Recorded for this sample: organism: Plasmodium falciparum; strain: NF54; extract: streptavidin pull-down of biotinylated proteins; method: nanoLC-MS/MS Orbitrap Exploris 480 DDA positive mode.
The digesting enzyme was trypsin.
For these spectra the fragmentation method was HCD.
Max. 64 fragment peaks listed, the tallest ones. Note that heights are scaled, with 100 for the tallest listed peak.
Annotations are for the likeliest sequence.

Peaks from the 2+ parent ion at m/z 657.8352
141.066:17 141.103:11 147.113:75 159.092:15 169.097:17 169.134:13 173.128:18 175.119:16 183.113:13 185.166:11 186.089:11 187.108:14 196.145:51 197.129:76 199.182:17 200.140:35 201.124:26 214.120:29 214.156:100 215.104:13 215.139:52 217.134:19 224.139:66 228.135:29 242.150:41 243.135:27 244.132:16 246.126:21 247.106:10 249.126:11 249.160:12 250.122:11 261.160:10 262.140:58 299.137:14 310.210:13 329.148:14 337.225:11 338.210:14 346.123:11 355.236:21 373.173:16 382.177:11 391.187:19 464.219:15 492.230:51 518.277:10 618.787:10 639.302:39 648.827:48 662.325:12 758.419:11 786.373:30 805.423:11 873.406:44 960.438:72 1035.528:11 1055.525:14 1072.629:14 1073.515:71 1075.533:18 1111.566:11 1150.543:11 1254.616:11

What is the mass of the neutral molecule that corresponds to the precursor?
1313.656 Da, calculated as (m/z − 1.00728) × 2.

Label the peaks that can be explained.
y1 +K: 147.113
y2 +D: 262.140
y3 +E: 391.187
y4 +T: 492.230
y5 +F: 639.302
y6 +F: 786.373
y7 +S: 873.406
y8 +S: 960.438
y9 +L: 1073.515
b2 +QL: 242.150
b3 +L: 355.236
y2-H2O: 244.132
y3-H2O: 373.173
y9-H2O: 1055.525
b2-H2O: 224.139
b3-H2O: 337.225
b3-NH3: 338.210
b7-H2O: 805.423
b9-H2O: 1035.528
b10-H2O: 1150.543
a2: 214.156
precursor-H2O++: 648.827
int(LS-CO): 173.128
int(LS-H2O): 183.113
int(LS): 201.124
int(FT): 249.126
int(SFF): 382.177

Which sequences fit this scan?
QLLSSFFTEDK
Confidence: 99%

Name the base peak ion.
m/z 214.156 is a2: the first 2 residues (QL), charge 1+, minus CO.

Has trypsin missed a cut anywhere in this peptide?
Count: 0.

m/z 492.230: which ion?
m/z 492.230 is assigned as y4, that is, the last 4 residues (TEDK), charge 1+.